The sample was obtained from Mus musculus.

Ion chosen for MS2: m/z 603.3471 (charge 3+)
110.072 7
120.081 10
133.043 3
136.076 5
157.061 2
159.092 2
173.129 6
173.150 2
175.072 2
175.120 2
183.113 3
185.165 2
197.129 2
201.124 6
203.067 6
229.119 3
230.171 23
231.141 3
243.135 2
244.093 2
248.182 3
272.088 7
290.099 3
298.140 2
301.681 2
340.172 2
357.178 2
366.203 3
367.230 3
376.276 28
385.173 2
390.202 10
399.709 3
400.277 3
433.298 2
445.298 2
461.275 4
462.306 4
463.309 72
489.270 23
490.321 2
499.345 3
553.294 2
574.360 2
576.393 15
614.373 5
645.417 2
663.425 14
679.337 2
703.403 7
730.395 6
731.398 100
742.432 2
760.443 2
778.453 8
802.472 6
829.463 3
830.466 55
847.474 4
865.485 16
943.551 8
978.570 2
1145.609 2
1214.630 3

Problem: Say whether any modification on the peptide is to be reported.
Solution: The answer is yes: a TMT 6/10/11-plex tag on the N-terminus, carbamidomethylation on C1 and a TMT 6/10/11-plex tag on K12.

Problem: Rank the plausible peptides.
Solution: [TMT6plex]-C[Carbamidomethyl]VLEVISDSLSK[TMT6plex]
Est. probability: 0.99

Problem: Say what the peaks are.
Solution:
376.276 → y(1)
463.309 → y(2)
576.393 → y(3)
663.425 → y(4)
778.453 → y(5)
865.485 → y(6)
978.570 → y(7)
390.202 → b(1)
489.270 → b(2)
731.398 → b(4)
830.466 → b(5)
943.551 → b(6)
1145.609 → b(8)
445.298 → y(2)-H2O
645.417 → y(4)-H2O
760.443 → y(5)-H2O
847.474 → y(6)-H2O
1214.630 → b(9)-H2O
461.275 → a(2)
574.360 → a(3)
703.403 → a(4)
802.472 → a(5)
173.129 → int(IS-CO)
175.072 → int(SD-CO)
183.113 → int(IS-H2O)
201.124 → int(IS)
203.067 → int(SD)
229.119 → int(EV)
243.135 → int(LE)
272.088 → int(SDS-H2O)
290.099 → int(SDS)
133.043 → immonium C(cam)
230.171 → intact tag

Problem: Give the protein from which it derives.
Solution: Chromogranin-A (Chga, P26339), residues 35 to 46.

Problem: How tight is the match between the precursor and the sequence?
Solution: m/z calculated: 603.3462. Resulting error: +1.5 ppm.

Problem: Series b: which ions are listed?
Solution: b1, b2, b4, b5, b6 and b8.